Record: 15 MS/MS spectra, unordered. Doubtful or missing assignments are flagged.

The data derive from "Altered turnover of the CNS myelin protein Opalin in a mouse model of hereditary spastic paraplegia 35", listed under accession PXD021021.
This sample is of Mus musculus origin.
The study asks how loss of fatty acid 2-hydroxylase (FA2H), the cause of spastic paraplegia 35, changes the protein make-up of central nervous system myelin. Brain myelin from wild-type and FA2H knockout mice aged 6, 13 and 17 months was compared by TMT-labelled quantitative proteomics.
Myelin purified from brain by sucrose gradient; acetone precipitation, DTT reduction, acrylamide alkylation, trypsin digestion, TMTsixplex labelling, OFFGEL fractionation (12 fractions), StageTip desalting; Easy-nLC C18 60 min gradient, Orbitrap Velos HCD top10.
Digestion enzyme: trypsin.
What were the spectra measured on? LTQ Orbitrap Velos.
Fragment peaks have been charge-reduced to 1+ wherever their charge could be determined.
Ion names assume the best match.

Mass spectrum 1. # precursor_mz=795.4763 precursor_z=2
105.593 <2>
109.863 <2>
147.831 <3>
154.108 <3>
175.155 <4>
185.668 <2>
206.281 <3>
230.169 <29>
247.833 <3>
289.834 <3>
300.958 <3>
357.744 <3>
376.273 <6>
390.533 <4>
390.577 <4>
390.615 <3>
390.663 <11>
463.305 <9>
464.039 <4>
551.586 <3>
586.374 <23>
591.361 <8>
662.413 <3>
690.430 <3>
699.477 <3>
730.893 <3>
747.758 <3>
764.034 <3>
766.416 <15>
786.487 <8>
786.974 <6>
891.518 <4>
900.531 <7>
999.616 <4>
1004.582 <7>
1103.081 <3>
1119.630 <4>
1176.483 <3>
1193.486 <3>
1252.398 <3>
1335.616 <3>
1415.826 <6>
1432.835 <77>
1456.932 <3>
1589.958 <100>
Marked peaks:
376.273,y1 +K[+229.1629]
463.305,y2 +S
591.361,y3 +Q
690.430,y4 +V
891.518,y6 +SN
1004.582,y7 +L
1119.630,y8 +D
586.374,b3 +K[+229.1629]LD
786.487,b5 +LS
900.531,b6 +N
786.974,parent-17^2
1589.958,parent
230.169,intact tag
Top candidate: K[+229.1629]LDLSNVQSK[+229.1629] - 75%; [+229.1629]-KLDLSNVQSK[+229.1629] - 15%
Localization is not certain.

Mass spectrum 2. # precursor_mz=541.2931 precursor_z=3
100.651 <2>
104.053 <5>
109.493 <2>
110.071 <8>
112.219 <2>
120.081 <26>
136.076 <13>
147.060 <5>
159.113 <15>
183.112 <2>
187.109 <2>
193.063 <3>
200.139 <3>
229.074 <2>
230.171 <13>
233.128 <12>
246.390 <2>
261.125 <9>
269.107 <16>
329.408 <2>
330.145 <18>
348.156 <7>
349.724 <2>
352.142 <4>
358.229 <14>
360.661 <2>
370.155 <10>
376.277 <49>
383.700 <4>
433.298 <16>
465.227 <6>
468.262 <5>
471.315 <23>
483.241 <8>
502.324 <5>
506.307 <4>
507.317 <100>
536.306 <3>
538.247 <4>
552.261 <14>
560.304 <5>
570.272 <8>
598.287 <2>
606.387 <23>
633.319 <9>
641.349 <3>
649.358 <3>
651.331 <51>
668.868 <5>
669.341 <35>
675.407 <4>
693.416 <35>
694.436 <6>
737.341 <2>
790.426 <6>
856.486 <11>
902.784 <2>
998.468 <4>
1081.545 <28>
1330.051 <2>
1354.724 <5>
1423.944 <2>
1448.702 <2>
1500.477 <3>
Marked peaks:
376.277,y1 +K[+229.1629]
507.317,y2 +M
606.387,y3 +V
693.416,y4 +S
856.486,y5 +Y
269.107,b2 +MH
370.155,b3 +T
483.241,b4 +I
570.272,b5 +S
669.341,b6 +V
383.700,b7^2 +P
465.227,b8^2 +Y
675.407,y4-18
468.262,y6-18^2
352.142,b3-18
552.261,b5-18
651.331,b6-18
641.349,a6
159.113,internal-SV-28
187.109,internal-SV
233.128,internal-PY-28
261.125,internal-PY
330.145,internal-PYS-18
348.156,internal-PYS
104.053,imm(M)
110.071,imm(H)
136.076,imm(Y)
230.171,intact tag
Top candidate: MHTISVPYSVMK[+229.1629] - 99%
Precursor mass error: +0.3 ppm
Bonds covered: 10 of 11
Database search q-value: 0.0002
Organism: Mus musculus

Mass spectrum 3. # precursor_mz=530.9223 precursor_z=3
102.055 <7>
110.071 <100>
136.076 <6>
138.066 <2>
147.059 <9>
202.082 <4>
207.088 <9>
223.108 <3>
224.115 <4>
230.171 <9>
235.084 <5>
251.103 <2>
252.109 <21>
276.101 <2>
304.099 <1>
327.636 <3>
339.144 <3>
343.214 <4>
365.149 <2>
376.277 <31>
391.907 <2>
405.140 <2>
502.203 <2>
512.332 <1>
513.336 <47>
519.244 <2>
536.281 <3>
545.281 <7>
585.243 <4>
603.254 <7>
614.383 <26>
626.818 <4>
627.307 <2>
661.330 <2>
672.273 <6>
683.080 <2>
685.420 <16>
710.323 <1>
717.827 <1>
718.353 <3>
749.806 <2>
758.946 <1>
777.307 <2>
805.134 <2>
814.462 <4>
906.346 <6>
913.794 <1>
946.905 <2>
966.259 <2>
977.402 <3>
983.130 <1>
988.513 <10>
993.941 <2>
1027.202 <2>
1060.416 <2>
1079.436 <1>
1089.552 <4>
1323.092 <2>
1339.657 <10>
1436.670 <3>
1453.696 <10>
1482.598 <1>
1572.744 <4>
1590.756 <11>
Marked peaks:
376.277,y1 +K[+229.1629]
513.336,y2 +H
614.383,y3 +T
685.420,y4 +A
343.214,y4^2
814.462,y5 +E
988.513,y6 +C[+71.0371]
1089.552,y7 +T
545.281,y7^2
626.818,y8^2 +Y
1339.657,y9 +S
1453.696,y10 +N
252.109,b2 +HN
339.144,b3 +S
502.203,b4 +Y
603.254,b5 +T
777.307,b6 +C[+71.0371]
906.346,b7 +E
536.281,y7-18^2
661.330,y9-18^2
1436.670,y10-17
718.353,y10-18^2
235.084,b2-17
585.243,b5-18
1060.416,b9-18
224.115,a2
1590.756,parent
202.082,internal-NS
223.108,internal-SY-28
251.103,internal-SY
276.101,internal-TC[+71.0371]
304.099,internal-C[+71.0371]E
365.149,internal-NSY
102.055,imm(E)
110.071,imm(H)
136.076,imm(Y)
230.171,intact tag
Top candidate: HNSYTC[+71.0371]EATHK[+229.1629] - 99%
Precursor mass error: -0.5 ppm
Bonds covered: 10 of 10
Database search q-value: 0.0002

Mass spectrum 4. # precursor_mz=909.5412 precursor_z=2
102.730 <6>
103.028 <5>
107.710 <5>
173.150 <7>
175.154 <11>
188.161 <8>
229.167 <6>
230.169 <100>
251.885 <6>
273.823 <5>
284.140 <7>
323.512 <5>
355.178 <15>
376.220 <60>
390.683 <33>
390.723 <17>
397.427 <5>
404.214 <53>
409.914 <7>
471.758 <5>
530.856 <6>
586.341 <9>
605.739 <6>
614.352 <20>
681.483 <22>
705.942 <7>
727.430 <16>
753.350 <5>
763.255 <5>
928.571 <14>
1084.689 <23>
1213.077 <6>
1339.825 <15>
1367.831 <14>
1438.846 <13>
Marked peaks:
404.214,b1 +[+229.1629]-C[+71.0371]
614.352,b3 +PL
727.430,b4 +L
1084.689,b5 +K[+229.1629]
1367.831,b7 +PW
1438.846,b8 +A
376.220,a1
1339.825,a7
681.483,internal-PLLK[+229.1629]
230.169,intact tag
Top candidate: [+229.1629]-C[+71.0371]PLLK[+229.1629]PWALTF - 99%
Precursor mass error: -0.0 ppm
Bonds covered: 6 of 10
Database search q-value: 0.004

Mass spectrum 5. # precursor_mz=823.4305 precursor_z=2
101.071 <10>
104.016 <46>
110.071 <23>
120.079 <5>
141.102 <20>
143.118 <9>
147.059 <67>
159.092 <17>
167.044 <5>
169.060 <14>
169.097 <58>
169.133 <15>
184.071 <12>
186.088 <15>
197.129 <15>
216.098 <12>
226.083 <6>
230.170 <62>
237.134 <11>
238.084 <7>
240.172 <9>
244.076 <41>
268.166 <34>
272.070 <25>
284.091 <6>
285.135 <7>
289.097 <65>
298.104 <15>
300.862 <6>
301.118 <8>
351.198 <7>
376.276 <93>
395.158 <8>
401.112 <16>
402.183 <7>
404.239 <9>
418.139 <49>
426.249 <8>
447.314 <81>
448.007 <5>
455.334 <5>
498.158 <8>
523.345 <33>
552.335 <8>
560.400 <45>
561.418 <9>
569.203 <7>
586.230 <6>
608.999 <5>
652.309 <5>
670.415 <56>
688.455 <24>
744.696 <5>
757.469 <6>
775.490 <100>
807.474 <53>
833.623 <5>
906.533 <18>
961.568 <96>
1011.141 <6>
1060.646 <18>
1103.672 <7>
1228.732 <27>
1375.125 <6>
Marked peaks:
376.276,y1 +K[+229.1629]
447.314,y2 +A
560.400,y3 +L
688.455,y4 +Q
775.490,y5 +S
961.568,y6 +W
1060.646,y7 +V
1228.732,y9 +PA
289.097,b2 +C[+71.0371]N
418.139,b3 +E
586.230,b5 +PA
272.070,b2-17
401.112,b3-17
569.203,b5-17
147.059,a1
141.102,internal-PA-28
169.097,internal-PA
216.098,internal-SQ
268.166,internal-PAV
101.071,imm(Q)
159.092,imm(W)
230.170,intact tag
Top candidate: C[+71.0371]NEPAVWSQLAK[+229.1629] - 99%
Precursor mass error: -2.0 ppm
Bonds covered: 9 of 11
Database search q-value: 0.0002

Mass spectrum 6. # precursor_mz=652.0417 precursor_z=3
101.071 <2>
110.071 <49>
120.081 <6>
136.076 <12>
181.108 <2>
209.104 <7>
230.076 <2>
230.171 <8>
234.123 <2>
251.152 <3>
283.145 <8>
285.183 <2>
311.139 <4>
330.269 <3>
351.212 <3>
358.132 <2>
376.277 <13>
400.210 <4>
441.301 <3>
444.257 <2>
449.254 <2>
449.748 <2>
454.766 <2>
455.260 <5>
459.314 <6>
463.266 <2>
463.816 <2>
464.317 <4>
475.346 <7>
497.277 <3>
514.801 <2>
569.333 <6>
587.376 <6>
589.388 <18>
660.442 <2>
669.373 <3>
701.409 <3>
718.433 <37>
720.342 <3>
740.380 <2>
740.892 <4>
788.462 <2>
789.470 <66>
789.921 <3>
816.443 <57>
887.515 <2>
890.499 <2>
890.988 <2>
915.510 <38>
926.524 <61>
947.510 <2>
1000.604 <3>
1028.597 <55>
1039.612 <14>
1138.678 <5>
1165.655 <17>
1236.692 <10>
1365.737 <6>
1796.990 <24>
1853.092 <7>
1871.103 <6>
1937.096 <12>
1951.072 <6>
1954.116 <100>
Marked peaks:
376.277,y1 +K[+229.1629]
475.346,y2 +V
589.388,y3 +N
718.433,y4 +E
789.470,y5 +A
926.524,y6 +H
1039.612,y7 +L
1138.678,y8 +V
459.314,b2 +K[+229.1629]T
587.376,b3 +Q
701.409,b4 +N
351.212,b4^2
816.443,b5 +D
915.510,b6 +V
1028.597,b7 +L
514.801,b7^2
1165.655,b8 +H
1236.692,b9 +A
1365.737,b10 +E
789.921,b12^2 +NV
454.766,y6-18^2
455.260,y6-17^2
441.301,b2-18
285.183,b3-18^2
400.210,b5-17^2
449.254,b6-18^2
449.748,b6-17^2
330.269,a1
887.515,a6
1000.604,a7
1954.116,parent
181.108,internal-HA-28
209.104,internal-HA
230.076,internal-ND
251.152,internal-LH
101.071,imm(Q)
110.071,imm(H)
230.171,intact tag
Top candidate: K[+229.1629]TQNDVLHAENVK[+229.1629] - 95%; [+229.1629]-KTQNDVLHAENVK[+229.1629] - 5%
Localization is not certain.
Precursor mass error: -0.8 ppm
Bonds covered: 11 of 12
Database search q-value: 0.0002
Organism: Mus musculus

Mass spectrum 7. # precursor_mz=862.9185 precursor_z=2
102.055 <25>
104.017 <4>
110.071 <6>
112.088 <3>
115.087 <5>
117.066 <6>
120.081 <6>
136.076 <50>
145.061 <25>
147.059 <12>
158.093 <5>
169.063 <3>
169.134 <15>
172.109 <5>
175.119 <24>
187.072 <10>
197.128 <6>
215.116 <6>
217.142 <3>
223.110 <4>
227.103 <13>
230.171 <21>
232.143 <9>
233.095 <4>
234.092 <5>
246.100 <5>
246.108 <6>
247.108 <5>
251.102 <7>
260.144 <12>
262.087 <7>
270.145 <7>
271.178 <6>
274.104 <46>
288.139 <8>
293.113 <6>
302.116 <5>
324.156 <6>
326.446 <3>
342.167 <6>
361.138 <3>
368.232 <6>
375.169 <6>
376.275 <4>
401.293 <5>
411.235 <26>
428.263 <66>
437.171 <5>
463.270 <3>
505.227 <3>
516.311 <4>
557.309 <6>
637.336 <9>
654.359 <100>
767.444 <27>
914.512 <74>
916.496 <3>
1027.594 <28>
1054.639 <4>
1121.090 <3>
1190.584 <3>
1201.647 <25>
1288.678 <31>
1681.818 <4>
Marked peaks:
175.119,y1 +R
232.143,y2 +G
428.263,y4 +PV
557.309,y5 +E
654.359,y6 +P
767.444,y7 +L
914.512,y8 +F
1027.594,y9 +I
1201.647,y10 +C[+71.0371]
1288.678,y11 +S
145.061,b2 +SG
274.104,b3 +E
437.171,b4 +Y
158.093,y1-17
215.116,y2-17
411.235,y4-17
637.336,y6-17
117.066,a2
246.108,a3
169.063,internal-GE-18
169.134,internal-PV-28
187.072,internal-GE
197.128,internal-PV
223.110,internal-YS-28
227.103,internal-PE
233.095,internal-YS-18
234.092,internal-SC[+71.0371]-28
251.102,internal-YS
260.144,internal-C[+71.0371]I-28
262.087,internal-SC[+71.0371]
288.139,internal-C[+71.0371]I
293.113,internal-EY
324.156,internal-PEP
375.169,internal-SC[+71.0371]I
102.055,imm(E)
112.088,imm(R-17)
120.081,imm(F)
136.076,imm(Y)
Top candidate: SGEYSC[+71.0371]IFLPEPVGR - 99%
Precursor mass error: -0.9 ppm
Bonds covered: 12 of 14
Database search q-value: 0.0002
Organism: Mus musculus

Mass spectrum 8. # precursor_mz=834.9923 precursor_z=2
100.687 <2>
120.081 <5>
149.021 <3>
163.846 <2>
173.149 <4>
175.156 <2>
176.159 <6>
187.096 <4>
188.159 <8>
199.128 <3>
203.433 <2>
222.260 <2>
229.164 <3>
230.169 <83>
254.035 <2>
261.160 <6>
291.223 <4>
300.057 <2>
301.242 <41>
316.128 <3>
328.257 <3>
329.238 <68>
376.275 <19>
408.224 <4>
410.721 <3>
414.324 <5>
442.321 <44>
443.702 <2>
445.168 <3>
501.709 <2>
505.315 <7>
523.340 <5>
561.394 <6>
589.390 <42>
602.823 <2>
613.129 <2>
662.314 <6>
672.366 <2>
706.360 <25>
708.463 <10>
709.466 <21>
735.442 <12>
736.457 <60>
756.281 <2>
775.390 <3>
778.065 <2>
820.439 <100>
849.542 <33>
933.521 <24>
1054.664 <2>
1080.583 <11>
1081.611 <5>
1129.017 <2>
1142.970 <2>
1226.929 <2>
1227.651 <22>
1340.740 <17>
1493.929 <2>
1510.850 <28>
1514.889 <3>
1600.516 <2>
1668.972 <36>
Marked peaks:
376.275,y1 +K[+229.1629]
505.315,y2 +E
820.439,y4 +PW[+31.9898]
410.721,y4^2
933.521,y5 +L
1080.583,y6 +F
1227.651,y7 +F
1340.740,y8 +I
329.238,b1 +[+229.1629]-V
442.321,b2 +I
589.390,b3 +F
736.457,b4 +F
849.542,b5 +L
706.360,y3-17
301.242,a1
414.324,a2
561.394,a3
708.463,a4
1668.972,parent
261.160,internal-IF
316.128,internal-PW[+31.9898]
408.224,internal-IFF
445.168,internal-PW[+31.9898]E
120.081,imm(F)
230.169,intact tag
Top candidate: [+229.1629]-VIFFLPW[+31.9898]EK[+229.1629] - 90%
Precursor mass error: +0.5 ppm
Bonds covered: 7 of 8
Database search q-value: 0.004
Organism: Mus musculus

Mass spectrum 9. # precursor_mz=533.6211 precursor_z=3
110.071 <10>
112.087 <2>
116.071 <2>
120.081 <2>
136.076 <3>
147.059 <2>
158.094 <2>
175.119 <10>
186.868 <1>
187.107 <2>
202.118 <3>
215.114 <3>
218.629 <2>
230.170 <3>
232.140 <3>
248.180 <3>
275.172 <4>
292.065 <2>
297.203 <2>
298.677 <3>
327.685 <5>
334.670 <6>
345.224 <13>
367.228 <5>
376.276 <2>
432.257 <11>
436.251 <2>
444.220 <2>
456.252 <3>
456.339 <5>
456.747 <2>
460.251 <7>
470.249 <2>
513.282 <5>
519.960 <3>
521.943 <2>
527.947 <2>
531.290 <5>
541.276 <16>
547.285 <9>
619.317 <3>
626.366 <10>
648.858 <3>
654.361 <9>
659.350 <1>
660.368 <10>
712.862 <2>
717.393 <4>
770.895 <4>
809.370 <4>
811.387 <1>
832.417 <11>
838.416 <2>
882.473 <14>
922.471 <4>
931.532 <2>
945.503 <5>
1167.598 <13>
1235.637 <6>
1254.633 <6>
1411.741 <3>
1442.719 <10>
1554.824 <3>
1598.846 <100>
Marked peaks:
175.119,y1 +R
345.224,y3 +AV
460.251,y4 +N[+0.9840]
531.290,y5 +A
717.393,y7 +VS
832.417,y8 +D
945.503,y9 +L
367.228,b1 +[+229.1629]-H
541.276,b2 +C[+71.0371]
654.361,b3 +I
327.685,b3^2
882.473,b5 +LD
1254.633,b9
158.094,y1-17
619.317,b9-17^2
513.282,a2
626.366,a3
527.947,parent-17^3
1598.846,parent
110.071,imm(H)
112.087,imm(R-17)
230.170,intact tag
Top candidate: [+229.1629]-HC[+71.0371]ILDVSAN[+0.9840]AVR - 99%
Precursor mass error: -2.2 ppm
Bonds covered: 9 of 11
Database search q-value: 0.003
Organism: Mus musculus

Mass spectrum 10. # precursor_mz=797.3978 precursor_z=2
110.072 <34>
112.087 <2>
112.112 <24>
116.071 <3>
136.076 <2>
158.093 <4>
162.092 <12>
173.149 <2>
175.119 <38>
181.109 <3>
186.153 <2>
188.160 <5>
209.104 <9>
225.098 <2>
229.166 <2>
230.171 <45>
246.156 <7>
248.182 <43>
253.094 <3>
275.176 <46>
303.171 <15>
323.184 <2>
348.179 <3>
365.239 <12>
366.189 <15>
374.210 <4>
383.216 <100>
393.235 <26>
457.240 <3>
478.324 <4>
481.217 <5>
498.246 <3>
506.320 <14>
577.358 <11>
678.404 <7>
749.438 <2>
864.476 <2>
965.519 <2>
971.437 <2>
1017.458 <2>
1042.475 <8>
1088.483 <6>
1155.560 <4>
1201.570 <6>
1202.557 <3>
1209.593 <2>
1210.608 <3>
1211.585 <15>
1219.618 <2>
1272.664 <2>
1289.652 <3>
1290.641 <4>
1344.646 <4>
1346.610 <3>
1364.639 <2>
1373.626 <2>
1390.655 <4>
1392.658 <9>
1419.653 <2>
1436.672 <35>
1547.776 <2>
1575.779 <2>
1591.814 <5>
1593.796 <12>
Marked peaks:
175.119,y1 +R
246.156,y2 +A
383.216,y3 +H
498.246,y4 +D
1088.483,y10
1201.570,y11 +L
393.235,b1 +[+229.1629]-Y
506.320,b2 +L
577.358,b3 +A
678.404,b4 +T
749.438,b5 +A
864.476,b6 +S[+27.9949]
965.519,b7 +T
1211.585,b9 +MD
158.093,y1-17
366.189,y3-17
481.217,y4-17
365.239,a1
478.324,a2
1593.796,parent
181.109,internal-HA-28
209.104,internal-HA
225.098,internal-DH-28
253.094,internal-DH
110.072,imm(H)
112.087,imm(R-17)
136.076,imm(Y)
230.171,intact tag
Top candidate: [+229.1629]-YLATAS[+27.9949]TMDHAR - 85%; none of these - 15%
Precursor mass error: -0.6 ppm
Bonds covered: 11 of 11
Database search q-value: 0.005
Organism: Mus musculus

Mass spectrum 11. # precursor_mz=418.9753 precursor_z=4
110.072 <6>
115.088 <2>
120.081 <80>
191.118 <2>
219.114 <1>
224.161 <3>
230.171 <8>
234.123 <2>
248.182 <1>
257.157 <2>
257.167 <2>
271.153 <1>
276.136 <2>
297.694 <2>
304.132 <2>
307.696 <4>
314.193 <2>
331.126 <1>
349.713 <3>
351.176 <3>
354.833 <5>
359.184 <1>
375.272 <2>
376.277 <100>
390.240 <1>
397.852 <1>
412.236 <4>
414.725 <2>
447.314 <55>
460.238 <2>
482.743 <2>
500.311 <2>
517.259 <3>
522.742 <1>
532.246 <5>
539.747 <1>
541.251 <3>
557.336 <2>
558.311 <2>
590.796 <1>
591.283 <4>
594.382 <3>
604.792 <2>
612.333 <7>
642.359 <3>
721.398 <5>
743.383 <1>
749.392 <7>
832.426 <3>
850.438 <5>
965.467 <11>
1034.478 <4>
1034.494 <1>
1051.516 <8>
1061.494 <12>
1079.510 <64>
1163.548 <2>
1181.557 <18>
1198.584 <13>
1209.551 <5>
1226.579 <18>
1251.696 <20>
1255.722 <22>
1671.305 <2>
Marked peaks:
376.277,y1 +K[+229.1629]
447.314,y2 +A
224.161,y2^2
594.382,y3 +F
297.694,y3^2
271.153,b3^2 +[+229.1629]-SSH
612.333,b4 +A
749.392,b5 +H
850.438,b6 +T
482.743,b7^2 +N
1079.510,b8 +N[+0.9840]
1226.579,b9 +F
832.426,b6-18
1061.494,b8-18
1209.551,b9-17
604.792,b9-18^2
721.398,a5
1051.516,a8
1198.584,a9
414.725,parent-17^4
191.118,internal-FA-28
219.114,internal-FA
331.126,internal-TNN[+0.9840]
110.072,imm(H)
120.081,imm(F)
230.171,intact tag
Top candidate: [+229.1629]-SSHAHTNN[+0.9840]FAK[+229.1629] - 65%; [+229.1629]-SSHAHTN[+0.9840]NFAK[+229.1629] - 35%
Localization is not certain.
Organism: Mus musculus

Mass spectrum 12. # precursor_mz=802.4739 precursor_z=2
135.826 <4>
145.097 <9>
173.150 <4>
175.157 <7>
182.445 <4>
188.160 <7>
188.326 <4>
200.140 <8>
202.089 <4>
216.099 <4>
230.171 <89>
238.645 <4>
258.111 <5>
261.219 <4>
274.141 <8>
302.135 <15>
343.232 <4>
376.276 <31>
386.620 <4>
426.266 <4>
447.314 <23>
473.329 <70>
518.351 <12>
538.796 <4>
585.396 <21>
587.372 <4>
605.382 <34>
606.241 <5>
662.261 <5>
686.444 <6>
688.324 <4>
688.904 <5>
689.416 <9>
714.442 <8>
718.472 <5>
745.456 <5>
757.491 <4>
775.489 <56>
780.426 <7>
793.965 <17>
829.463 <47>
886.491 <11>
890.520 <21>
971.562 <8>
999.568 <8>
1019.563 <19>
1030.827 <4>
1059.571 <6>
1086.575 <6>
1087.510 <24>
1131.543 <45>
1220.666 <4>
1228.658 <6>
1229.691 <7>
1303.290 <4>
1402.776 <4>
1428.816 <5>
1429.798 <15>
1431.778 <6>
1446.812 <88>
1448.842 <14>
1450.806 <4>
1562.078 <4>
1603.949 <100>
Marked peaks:
376.276,y1 +K[+229.1629]
447.314,y2 +A
518.351,y3 +A
605.382,y4 +S
718.472,y5 +I
775.489,y6 +G
890.520,y7 +D
1019.563,y8 +E
688.904,y9^2 +K[+229.1629]
745.456,y10^2 +L
585.396,b3 +NLK[+229.1629]
714.442,b4 +E
829.463,b5 +D
886.491,b6 +G
999.568,b7 +I
1228.658,b10 +SAA
587.372,y4-18
757.491,y6-18
200.140,a2
686.444,a4
793.965,parent-17^2
1603.949,parent
230.171,intact tag
Top candidate: NLK[+229.1629]EDGISAAK[+229.1629] - 99%
Precursor mass error: -0.9 ppm
Bonds covered: 10 of 10
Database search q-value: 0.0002
Organism: Mus musculus

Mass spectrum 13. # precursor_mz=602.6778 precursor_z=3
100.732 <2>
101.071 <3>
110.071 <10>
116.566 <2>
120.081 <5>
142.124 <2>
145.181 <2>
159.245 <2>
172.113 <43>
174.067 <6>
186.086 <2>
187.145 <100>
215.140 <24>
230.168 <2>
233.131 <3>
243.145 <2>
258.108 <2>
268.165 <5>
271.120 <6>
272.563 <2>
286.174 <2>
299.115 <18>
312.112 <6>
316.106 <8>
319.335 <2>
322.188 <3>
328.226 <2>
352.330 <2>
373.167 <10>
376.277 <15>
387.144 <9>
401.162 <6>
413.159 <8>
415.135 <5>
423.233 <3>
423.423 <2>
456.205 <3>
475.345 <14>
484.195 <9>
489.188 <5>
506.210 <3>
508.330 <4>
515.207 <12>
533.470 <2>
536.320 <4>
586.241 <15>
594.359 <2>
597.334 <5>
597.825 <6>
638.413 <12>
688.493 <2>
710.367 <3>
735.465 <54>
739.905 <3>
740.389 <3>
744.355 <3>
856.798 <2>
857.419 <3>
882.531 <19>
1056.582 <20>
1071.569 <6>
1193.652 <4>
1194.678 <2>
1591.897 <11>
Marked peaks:
376.277,y1 +K[+229.1629]
475.345,y2 +V
638.413,y3 +Y
735.465,y4 +P
882.531,y5 +F
1056.582,y6 +C[+71.0371]
1193.652,y7 +H
739.905,y10^2 +TAI
1591.897,y11 +L
215.140,b2 +TI
328.226,b3 +L
1071.569,b9
187.145,a2
312.112,internal-HC[+71.0371]
322.188,internal-AIH
110.071,imm(H)
120.081,imm(F)
Top candidate: TILTAIHC[+71.0371]FPYVK[+229.1629] - 99%
Precursor mass error: +0.2 ppm
Bonds covered: 9 of 12
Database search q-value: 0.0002
Organism: Mus musculus

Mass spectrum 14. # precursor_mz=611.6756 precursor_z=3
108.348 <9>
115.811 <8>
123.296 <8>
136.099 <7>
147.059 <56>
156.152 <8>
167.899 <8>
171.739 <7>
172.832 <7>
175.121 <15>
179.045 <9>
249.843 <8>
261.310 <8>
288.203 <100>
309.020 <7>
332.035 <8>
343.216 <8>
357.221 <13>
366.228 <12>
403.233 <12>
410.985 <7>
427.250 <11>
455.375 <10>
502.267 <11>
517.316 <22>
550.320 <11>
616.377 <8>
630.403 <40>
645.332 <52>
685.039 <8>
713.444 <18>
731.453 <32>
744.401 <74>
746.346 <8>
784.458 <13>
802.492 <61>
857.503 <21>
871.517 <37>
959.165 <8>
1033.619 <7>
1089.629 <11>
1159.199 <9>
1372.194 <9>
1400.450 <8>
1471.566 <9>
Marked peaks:
175.121,y1 +R
288.203,y2 +L
403.233,y3 +N[+0.9840]
645.332,y5 +NQ
744.401,y6 +V
502.267,y13^3
517.316,b3 +[+229.1629]-VTS
630.403,b4 +L
731.453,b5 +T
802.492,b6 +A
1089.629,b8 +C[+71.0371]L
713.444,b5-18
Top candidate: [+229.1629]-VTSLTAC[+71.0371]LVNQN[+0.9840]LR - 98%
Precursor mass error: +1.1 ppm
Bonds covered: 10 of 13
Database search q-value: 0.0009
Organism: Mus musculus

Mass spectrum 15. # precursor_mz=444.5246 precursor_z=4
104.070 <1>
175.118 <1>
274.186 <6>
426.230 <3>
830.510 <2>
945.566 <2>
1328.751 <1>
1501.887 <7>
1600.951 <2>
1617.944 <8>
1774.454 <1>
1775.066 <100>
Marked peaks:
175.118,y1 +R
274.186,y2 +V
945.566,y6
830.510,b3 +[+229.1629]-QK[+229.1629]N[+0.9840]
1501.887,b7
1600.951,b8 +V
1775.066,parent
Top candidate: [+229.1629]-QK[+229.1629]N[+0.9840]GK[+229.1629]QEVR - 70%; none of these - 30%